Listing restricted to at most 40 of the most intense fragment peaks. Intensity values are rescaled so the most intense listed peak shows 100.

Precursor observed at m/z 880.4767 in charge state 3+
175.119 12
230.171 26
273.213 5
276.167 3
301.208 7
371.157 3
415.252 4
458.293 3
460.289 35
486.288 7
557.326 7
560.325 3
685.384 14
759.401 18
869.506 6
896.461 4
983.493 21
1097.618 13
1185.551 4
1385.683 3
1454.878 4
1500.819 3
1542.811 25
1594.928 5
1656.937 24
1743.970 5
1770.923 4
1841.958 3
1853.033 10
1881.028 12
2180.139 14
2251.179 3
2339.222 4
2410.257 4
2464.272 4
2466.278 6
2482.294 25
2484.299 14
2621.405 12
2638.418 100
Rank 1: (tmt)-AGGAAQLALDK(tmt)SDSHPSDALTR
Estimated confidence: 99%
Share of listed intensity explained: 63%; Source protein: Very long-chain specific acyl-CoA dehydrogenase, mitochondrial (ACADVL, P49748); Organism: Homo sapiens; Peptide ends: one end was not made by the enzyme; Residues whose order the peaks leave open: L9-D10, S12-D13, P16-D18
Matched peaks: 175.119 (y1), 230.171 (tag ion), 273.213 (a1), 276.167 (y2), 301.208 (b1), 371.157 (internal-PSDA), 415.252 (b3), 458.293 (a4), 460.289 (y4), 486.288 (b4), 557.326 (b5), 560.325 (internal-DK(tmt)S), 685.384 (b6), 759.401 (y7), 869.506 (b8), 896.461 (y8), 983.493 (y9), 1097.618 (b10), 1185.551 (y11), 1454.878 (b11), 1542.811 (y12), 1656.937 (b13), 1743.970 (b14), 1770.923 (y14), 1841.958 (y15), 1853.033 (a15), 1881.028 (b15), 2180.139 (b18), 2251.179 (b19), 2339.222 (y21)

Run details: organism=Homo sapiens. enzyme=trypsin. These spectra were measured on Q Exactive HF-X. The peak lists were processed by MaxQuant, which moves fragments of known charge to their 1+ m/z.